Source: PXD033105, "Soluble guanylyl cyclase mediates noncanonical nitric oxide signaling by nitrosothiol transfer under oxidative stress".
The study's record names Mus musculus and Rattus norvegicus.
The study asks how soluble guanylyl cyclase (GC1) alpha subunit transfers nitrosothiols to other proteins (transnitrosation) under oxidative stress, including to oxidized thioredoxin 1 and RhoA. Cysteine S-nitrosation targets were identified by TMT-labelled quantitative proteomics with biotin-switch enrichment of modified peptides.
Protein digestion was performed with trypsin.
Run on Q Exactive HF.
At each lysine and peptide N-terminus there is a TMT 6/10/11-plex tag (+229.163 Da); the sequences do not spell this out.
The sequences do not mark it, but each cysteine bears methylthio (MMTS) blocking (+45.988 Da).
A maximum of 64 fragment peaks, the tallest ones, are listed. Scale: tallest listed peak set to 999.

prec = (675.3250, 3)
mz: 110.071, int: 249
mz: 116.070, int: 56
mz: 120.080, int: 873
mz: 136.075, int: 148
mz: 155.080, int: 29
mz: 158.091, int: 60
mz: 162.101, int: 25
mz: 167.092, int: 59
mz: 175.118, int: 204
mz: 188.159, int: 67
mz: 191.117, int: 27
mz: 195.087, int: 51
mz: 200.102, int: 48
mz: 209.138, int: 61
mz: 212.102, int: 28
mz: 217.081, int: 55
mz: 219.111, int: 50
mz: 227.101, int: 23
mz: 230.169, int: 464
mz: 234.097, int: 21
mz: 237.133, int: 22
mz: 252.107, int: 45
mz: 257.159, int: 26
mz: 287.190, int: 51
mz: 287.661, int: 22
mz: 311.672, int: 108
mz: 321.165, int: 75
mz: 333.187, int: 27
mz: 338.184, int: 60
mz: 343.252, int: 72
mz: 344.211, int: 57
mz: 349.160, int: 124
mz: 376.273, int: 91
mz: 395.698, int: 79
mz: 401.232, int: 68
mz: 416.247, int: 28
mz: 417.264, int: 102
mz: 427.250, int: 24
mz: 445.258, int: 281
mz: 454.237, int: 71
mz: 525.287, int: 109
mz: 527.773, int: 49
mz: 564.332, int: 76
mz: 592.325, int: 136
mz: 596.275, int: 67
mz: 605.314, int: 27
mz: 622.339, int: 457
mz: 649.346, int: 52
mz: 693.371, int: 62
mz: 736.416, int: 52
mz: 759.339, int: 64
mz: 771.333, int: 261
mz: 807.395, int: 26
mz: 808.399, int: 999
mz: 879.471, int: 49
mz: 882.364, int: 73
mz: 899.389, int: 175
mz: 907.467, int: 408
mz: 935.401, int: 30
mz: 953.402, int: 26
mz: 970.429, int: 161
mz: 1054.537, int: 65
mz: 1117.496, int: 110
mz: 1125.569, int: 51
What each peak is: {"y1": 175.118, "y5": 525.287, "y6": 622.339, "y6²⁺": 311.672, "y7": 771.333, "y8": 899.389, "y9": 970.429, "y10": 1117.496, "b1": 287.190, "b2": 344.211, "b3": 445.258, "b4": 592.325, "b5": 693.371, "b6": 808.399, "b7": 907.467, "b8": 1054.537, "b9": 1125.569, "y1-NH3": 158.091, "y2-NH3": 257.159, "y6-NH3": 605.314, "y8-NH3": 882.364, "y9-NH3": 953.402, "b3-H2O": 427.250, "a3": 417.264, "a4": 564.332, "a7": 879.471, "internal PG": 155.080, "internal GH-CO": 167.092, "internal FA-CO": 191.117, "internal GH": 195.087, "internal AQ": 200.102, "internal HV-CO": 209.138, "internal PGG": 212.102, "internal TD": 217.081, "internal FA": 219.111, "internal HV": 237.133, "internal GGH": 252.107, "internal PGGH": 349.160, "H immonium": 110.071, "F immonium": 120.080, "cleaved tag": 230.169}
Suggested sequence: GGTFTDVFAQCPGGHVR (prob. 0.99)
Chemical formula: C85[13C]4H135N24[15N]O25S2; Monoisotopic mass: 2022.9607 Da; Intensity explained: 83%; Backbone bonds with an ion: 13 of 16; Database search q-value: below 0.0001; Neutral mass: 2022.953 Da